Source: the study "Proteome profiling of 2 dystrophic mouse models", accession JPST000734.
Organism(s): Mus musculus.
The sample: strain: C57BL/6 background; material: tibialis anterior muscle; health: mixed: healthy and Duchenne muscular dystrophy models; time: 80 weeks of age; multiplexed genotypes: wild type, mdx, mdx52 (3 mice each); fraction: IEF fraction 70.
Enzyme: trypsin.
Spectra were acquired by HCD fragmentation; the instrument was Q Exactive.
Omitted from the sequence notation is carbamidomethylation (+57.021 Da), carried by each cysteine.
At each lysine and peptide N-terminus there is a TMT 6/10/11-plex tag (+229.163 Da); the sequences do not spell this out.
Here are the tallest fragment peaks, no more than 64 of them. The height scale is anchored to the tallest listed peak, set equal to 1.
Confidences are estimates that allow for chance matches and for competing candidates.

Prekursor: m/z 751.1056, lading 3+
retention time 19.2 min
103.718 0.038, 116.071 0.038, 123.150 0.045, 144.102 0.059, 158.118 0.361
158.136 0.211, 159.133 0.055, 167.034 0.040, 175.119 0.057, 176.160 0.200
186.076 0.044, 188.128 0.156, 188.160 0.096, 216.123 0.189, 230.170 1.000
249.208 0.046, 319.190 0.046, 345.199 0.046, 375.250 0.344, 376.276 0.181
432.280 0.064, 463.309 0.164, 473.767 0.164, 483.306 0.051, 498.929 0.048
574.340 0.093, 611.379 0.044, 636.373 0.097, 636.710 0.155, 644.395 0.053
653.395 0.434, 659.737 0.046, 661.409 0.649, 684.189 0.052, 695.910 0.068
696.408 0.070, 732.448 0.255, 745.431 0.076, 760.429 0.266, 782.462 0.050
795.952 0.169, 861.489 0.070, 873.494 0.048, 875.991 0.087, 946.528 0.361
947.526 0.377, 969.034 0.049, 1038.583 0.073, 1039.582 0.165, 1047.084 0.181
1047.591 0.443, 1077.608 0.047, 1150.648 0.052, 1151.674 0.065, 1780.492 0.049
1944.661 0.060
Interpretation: DKEDSKEAPTSK
ID confidence: firm
Modifications: only the fixed ones | Theoretical neutral mass: 2250.2879 Da | Mass error: +3.2 ppm | Share of listed intensity explained: 56% | Backbone bonds with an ion: 7 of 11 | Taxon: Mus musculus | Order not fixed by the main ion series: K2-D4, S5-K6, P9-T10
Fragment matches: 376.276 = y(1) | 463.309 = y(2) | 661.409 = y(4) | 732.448 = y(5) | 861.489 = y(6) | 653.395 = y(8)++ | 636.373 = y(11)+++ | 345.199 = b(1) | 946.528 = b(4) | 473.767 = b(4)++ | 695.910 = b(6)++ | 760.429 = b(7)++ | 795.952 = b(8)++ | 644.395 = y(8)-H2O++ | 745.431 = prec-NH3+++ | 574.340 = SKE internal | 230.170 = tag ion | 636.710 = y(11)+++ 13C | 696.408 = b(6)++ 13C | 947.526 = b(4) 13C